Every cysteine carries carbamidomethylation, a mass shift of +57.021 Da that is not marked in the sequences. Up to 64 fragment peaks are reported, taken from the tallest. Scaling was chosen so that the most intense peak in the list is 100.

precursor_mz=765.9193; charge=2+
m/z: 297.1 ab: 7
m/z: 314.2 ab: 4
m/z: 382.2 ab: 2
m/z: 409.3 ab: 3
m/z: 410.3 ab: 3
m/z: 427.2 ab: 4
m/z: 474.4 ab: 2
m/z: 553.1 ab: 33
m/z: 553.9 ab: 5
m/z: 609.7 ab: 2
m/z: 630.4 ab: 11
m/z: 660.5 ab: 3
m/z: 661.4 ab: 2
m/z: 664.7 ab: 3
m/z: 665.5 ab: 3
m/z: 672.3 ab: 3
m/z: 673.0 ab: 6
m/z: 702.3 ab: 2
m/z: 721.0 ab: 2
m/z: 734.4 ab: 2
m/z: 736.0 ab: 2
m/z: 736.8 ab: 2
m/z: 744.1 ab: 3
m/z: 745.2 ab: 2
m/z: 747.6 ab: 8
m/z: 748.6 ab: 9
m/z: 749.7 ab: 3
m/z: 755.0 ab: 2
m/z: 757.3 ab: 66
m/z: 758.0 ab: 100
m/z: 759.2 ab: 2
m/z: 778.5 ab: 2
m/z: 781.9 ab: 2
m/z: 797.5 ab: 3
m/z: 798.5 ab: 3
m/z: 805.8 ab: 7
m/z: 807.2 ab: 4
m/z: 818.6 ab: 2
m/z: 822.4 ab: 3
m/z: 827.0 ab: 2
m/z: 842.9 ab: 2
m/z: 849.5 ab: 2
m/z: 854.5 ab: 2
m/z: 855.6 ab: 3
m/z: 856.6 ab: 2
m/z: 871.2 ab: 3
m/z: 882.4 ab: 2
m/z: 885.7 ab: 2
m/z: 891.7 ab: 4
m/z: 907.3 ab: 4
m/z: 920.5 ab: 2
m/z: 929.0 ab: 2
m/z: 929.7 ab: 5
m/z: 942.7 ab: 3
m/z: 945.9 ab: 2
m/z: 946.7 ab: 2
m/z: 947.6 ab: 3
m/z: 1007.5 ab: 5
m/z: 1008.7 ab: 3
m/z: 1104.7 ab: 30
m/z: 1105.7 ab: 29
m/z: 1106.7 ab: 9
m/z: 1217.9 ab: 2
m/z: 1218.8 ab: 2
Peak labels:
- 660.5: y4
- 797.5: y5
- 1104.7: y8
- 553.1: y8(2+)
- 314.2: b3
- 427.2: b4
- 734.4: b7
- 409.3: b4-18
- 410.3: b4-17
- 757.3: precursor-18(2+)
- 661.4: y4+i
Candidates: {"QGQIPPLHWLWR": "99%"}
Formula: C74H107N21O15; Monoisotopic mass: 1529.8256 Da; Cleavages seen: 4 of 11; Protein: Pyruvate dehydrogenase E1 component subunit alpha (CHLRE_07g337650v5, A0A2K3DKC3); Residues: 355-366; Organism: Chlamydomonas reinhardtii; Neutral mass: 1529.824 Da; Residues the ladder does not order: Q1-Q3, P5-L7, W9-R12

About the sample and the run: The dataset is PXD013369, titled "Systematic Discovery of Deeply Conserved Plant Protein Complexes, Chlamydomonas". The sample derives from Chlamydomonas reinhardtii. Conditions of this sample: run type: fraction series; strain: UTEX 2337 (cell wall-less); material: whole cells; extract: nuclear extract (CelLytic PN kit); method: size exclusion fractionation (BioSep-SEC-s4000), Orbitrap Fusion; fraction: 27. Peptides were produced with trypsin as the protease. MS2 resolution: low (0.5 m/z tolerance).